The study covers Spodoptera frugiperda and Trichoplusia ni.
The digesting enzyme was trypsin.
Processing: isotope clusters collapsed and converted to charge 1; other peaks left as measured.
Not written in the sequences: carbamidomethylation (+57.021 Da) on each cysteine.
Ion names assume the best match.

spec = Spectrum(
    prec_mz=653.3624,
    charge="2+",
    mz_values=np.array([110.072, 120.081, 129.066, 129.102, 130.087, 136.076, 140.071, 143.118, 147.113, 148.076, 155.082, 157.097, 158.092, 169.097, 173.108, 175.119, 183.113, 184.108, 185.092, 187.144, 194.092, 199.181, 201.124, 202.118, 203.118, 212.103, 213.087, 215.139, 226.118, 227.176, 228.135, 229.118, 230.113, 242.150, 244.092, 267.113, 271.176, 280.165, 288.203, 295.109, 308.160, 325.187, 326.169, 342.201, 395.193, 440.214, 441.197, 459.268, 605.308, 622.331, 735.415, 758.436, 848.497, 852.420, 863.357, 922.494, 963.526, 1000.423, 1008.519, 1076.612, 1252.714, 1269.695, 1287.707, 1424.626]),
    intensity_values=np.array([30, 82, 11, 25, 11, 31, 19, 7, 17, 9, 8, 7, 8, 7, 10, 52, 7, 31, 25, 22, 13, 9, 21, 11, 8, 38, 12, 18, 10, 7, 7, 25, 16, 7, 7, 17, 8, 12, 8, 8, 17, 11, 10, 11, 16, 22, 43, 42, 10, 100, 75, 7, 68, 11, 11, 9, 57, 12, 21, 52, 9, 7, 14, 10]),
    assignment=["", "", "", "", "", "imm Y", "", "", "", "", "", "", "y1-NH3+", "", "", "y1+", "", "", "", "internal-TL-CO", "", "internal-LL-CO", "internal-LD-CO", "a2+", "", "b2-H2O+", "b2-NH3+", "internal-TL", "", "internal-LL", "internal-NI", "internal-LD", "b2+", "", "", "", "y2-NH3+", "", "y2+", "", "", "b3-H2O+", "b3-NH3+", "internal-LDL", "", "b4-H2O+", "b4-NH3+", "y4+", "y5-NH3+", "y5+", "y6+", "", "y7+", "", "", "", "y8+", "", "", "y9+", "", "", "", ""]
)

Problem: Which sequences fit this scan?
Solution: QTLDLLYGNIR 99%